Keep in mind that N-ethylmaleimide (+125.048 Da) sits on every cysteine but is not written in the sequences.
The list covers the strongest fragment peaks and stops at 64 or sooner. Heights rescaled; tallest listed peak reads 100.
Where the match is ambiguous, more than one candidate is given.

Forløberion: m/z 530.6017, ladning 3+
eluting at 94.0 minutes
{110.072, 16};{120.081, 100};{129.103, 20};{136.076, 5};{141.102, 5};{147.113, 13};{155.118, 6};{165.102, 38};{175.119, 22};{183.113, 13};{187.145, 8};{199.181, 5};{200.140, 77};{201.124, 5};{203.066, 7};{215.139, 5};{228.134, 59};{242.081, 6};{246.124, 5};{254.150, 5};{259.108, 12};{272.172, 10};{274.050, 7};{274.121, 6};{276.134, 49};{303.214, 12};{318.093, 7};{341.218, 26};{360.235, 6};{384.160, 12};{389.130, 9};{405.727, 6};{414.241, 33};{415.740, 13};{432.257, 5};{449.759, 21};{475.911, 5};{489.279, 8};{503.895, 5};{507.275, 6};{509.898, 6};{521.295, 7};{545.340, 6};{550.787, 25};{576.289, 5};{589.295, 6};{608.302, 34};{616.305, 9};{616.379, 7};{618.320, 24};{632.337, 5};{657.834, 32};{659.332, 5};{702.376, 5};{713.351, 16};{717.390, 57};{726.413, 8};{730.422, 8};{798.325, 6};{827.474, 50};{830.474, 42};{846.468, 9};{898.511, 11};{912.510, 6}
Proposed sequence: FQVDSDAPNALEKR (prob. 99%)
Mods: none
Share of listed intensity explained: 57%
Backbone bonds with an ion: 12 of 13
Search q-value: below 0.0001
Protein match: Nuclear pore complex protein Nup160 homolog (Nup160, Q9VKJ3)
Taxon: Drosophila melanogaster
Observed mass: 1588.783 Da
Matched peaks:
{110.072, 16} "unassigned";{120.081, 100} "Imm-F";{129.103, 20} "unassigned";{136.076, 5} "unassigned";{141.102, 5} "unassigned";{147.113, 13} "unassigned";{155.118, 6} "unassigned";{165.102, 38} "unassigned";{175.119, 22} "y1";{183.113, 13} "unassigned";{187.145, 8} "unassigned";{199.181, 5} "unassigned";{200.140, 77} "int QV-CO";{201.124, 5} "unassigned";{203.066, 7} "int DS";{215.139, 5} "unassigned";{228.134, 59} "int QV";{242.081, 6} "unassigned";{246.124, 5} "unassigned";{254.150, 5} "unassigned";{259.108, 12} "b2-NH3";{272.172, 10} "unassigned";{274.050, 7} "unassigned";{274.121, 6} "unassigned";{276.134, 49} "b2";{303.214, 12} "y2";{318.093, 7} "int DSD";{341.218, 26} "unassigned";{360.235, 6} "unassigned";{384.160, 12} "unassigned";{389.130, 9} "int DSDA";{405.727, 6} "y7-NH3^2+";{414.241, 33} "y7^2+";{415.740, 13} "unassigned";{432.257, 5} "y3";{449.759, 21} "y8^2+";{475.911, 5} "unassigned";{489.279, 8} "unassigned";{503.895, 5} "unassigned";{507.275, 6} "y9^2+";{509.898, 6} "unassigned";{521.295, 7} "unassigned";{545.340, 6} "y4";{550.787, 25} "y10^2+";{576.289, 5} "unassigned";{589.295, 6} "unassigned";{608.302, 34} "y11^2+";{616.305, 9} "unassigned";{616.379, 7} "y5";{618.320, 24} "unassigned";{632.337, 5} "unassigned";{657.834, 32} "y12^2+";{659.332, 5} "unassigned";{702.376, 5} "unassigned";{713.351, 16} "y13-NH3^2+";{717.390, 57} "unassigned";{726.413, 8} "unassigned";{730.422, 8} "y6";{798.325, 6} "unassigned";{827.474, 50} "y7";{830.474, 42} "unassigned";{846.468, 9} "unassigned";{898.511, 11} "y8";{912.510, 6} "unassigned"

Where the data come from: The sample was obtained from Drosophila melanogaster. The digest was prepared with trypsin. Mass spectrometer Q Exactive Plus, fragmentation HCD.